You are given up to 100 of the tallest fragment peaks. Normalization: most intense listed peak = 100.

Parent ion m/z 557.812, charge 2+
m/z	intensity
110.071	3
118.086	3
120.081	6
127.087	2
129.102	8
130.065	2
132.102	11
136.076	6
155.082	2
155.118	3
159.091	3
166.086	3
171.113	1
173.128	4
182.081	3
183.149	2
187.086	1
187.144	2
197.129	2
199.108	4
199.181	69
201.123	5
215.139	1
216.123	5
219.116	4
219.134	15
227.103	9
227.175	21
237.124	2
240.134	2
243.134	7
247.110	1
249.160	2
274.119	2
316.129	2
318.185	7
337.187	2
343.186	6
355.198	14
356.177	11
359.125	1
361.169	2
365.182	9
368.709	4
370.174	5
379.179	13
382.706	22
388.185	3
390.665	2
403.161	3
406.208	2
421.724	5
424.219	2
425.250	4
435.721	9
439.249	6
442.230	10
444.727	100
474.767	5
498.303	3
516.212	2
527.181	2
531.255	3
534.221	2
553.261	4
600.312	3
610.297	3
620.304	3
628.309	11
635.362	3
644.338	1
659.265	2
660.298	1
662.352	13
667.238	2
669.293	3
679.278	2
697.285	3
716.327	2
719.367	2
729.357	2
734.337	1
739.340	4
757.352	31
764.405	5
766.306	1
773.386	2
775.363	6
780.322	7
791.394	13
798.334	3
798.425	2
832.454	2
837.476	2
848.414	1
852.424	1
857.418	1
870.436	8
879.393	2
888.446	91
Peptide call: LLPEKSWEI
Conf.: 99%
Competing matches: none in contention
Formula: C53H83N11O15
Theoretical neutral mass: 1113.6070 Da
Bond coverage: 4 of 8
Species: Homo sapiens
Residues whose order the peaks leave open: K5-E8
Labelled peaks: y1 (132.10), immonium W (159.09), PE-CO internal (199.11), a2 (199.18), PE internal (227.10), b2 (227.18), y2-H2O (243.13), SW internal (274.12), WE internal (316.13), PEK-H2O internal (337.19), PEK internal (355.20), SWE internal (403.16), y7-H2O^2 (435.72), PEKS internal (442.23), y7^2 (444.73), EKSW internal (531.26), PEKSW internal (628.31), y5-H2O (644.34), y5 (662.35), PEKSWE internal (757.35), y6-H2O (773.39), y6 (791.39), y7-H2O (870.44), y7 (888.45)

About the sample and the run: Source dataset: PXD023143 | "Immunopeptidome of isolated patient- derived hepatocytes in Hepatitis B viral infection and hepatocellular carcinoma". The sample derives from Homo sapiens. Sample details: extract: HLA-I bound peptides (immunoprecipitation). Enzyme: none (no digestion step). Note that the data were acquired on Orbitrap Fusion Lumos with HCD fragmentation.